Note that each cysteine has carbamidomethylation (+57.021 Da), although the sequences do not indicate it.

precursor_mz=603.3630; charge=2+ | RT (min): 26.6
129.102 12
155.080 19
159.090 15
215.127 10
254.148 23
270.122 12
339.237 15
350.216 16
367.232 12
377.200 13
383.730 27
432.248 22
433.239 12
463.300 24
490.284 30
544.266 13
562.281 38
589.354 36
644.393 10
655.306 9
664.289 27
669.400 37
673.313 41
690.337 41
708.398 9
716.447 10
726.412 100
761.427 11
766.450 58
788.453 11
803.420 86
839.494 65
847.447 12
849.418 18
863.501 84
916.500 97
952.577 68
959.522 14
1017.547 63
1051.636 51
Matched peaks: 377.200 y3 +TEK, 490.284 y4 +L, 589.354 y5 +V, 726.412 y6 +H, 839.494 y7 +I, 952.577 y8 +L, 1051.636 y9 +V, 155.080 b2 +GP, 254.148 b3 +V, 367.232 b4 +L, 716.447 b7 +IHV, 129.102 y1-H2O, 708.398 y6-H2O, 339.237 a4, 350.216 int(IHV), 463.300 int(VLIH)
What it could be:
  GPVLIHVLTEK 99%
Modifications: none
Molecular formula: C56H96N14O15
Monoisotopic mass: 1204.7180 Da
Share of listed intensity explained: 39%
Measured neutral mass: 1204.711 Da
Residues the ladder does not order: G1-P2, T9-K11

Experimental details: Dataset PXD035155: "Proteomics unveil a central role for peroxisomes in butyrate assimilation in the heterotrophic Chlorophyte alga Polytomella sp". Material from Polytomella sp. SAG 198.80 was analysed. Proteins were subjected to digestion with trypsin. For these measurements the instrument was Q Exactive HF.